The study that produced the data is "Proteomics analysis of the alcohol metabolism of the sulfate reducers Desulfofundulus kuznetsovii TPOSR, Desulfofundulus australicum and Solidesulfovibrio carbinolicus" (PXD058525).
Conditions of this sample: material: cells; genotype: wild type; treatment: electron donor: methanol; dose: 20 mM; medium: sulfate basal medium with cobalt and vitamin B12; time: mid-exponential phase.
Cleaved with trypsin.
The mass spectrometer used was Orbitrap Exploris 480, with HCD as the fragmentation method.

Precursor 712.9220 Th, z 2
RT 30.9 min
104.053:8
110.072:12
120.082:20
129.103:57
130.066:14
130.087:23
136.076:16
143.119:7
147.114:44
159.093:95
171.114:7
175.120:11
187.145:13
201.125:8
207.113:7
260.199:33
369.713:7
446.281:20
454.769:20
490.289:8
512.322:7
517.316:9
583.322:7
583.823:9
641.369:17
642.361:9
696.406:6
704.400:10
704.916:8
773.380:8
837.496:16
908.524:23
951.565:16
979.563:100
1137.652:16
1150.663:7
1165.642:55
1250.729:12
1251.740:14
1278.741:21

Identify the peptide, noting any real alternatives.
RLIEEPVAAWIK (99%)

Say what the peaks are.
129.103 is y1-18; 130.087 is y1-17; 143.119 is int VA-28; 147.114 is y1; 159.093 is imm. W; 171.114 is int VA; 260.199 is y2; 369.713 is b6(2+); 446.281 is y3; 454.769 is b8(2+); 490.289 is b9(2+); 512.322 is b4; 517.316 is y4; 583.322 is b10(2+); 583.823 is b10(2+) iso1; 641.369 is b5; 704.400 is p-17(2+); 837.496 is b7; 908.524 is b8; 951.565 is a9; 979.563 is b9; 1137.652 is y10-18; 1165.642 is b10; 1250.729 is y11-18; 1251.740 is y11-18 iso1; 1278.741 is b11